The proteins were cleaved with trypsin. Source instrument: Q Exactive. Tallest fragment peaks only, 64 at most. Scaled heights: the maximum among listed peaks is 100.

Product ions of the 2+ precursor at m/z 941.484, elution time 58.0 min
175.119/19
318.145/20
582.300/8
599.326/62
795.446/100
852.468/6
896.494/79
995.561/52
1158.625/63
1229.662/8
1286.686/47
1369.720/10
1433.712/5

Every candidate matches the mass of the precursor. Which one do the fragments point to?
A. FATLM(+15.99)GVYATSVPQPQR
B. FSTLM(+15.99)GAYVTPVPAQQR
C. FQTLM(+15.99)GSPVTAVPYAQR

B, FSTLM(+15.99)GAYVTPVPAQQR.

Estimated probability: 99%
Annotation:
795.446  y7
896.494  y8
1158.625  y10
599.326  y5
995.561  y9
1286.686  y12
318.145  b3-H2O
175.119  y1
1369.720  y13-CH4SO
1229.662  y11
582.300  y5-NH3
1433.712  y13